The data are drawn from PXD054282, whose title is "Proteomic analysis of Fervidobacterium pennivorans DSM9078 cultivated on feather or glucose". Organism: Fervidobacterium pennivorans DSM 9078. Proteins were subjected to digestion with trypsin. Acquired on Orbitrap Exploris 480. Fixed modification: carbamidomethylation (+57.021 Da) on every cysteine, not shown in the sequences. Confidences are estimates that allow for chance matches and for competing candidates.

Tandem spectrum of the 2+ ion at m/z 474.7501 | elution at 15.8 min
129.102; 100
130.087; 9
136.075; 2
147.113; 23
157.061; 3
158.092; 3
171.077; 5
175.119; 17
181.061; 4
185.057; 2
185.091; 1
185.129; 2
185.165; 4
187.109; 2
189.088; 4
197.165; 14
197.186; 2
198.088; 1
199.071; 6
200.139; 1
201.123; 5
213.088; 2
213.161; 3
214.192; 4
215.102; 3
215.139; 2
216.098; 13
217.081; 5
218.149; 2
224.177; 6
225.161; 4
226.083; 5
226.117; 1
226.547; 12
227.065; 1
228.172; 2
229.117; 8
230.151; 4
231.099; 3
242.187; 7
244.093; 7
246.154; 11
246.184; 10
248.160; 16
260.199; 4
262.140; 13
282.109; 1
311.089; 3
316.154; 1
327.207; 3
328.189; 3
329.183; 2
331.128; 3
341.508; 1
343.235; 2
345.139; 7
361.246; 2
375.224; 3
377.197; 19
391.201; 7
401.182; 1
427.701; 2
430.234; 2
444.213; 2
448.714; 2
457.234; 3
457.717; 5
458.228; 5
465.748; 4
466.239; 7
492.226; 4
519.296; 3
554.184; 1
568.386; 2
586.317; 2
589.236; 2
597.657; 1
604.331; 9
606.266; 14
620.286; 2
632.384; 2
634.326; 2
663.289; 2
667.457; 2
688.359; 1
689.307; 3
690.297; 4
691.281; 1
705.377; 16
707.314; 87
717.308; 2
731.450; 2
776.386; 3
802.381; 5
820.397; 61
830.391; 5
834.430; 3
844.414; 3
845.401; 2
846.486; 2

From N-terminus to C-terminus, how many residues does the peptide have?
Number of residues: 8.

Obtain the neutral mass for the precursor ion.
Taking the proton mass 1.00728 off the m/z and then multiplying by 2 gives 947.486 Da.

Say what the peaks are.
y1 175.119, y2 246.154, y3 377.197, y4 492.226, y5 606.266, y6 707.314, y7 820.397, b2 242.187, b3 343.235, y1-NH3 158.092, y5-NH3 589.236, y6-H2O 689.307, y7-H2O 802.381, b2-H2O 224.177, b2-NH3 225.161, a2 214.192, prec-H2O^2 465.748, prec-NH3^2 466.239, internal-LTN 329.183, internal-TND 331.128

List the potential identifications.
KLTNDMAR, near certain
Likely interfering peptide: NETENITK/2 at m/z 474.74, with y1 147.113, b2 244.093, y2 248.160, b3 345.139, y3 361.246, y5 604.331, y6 705.377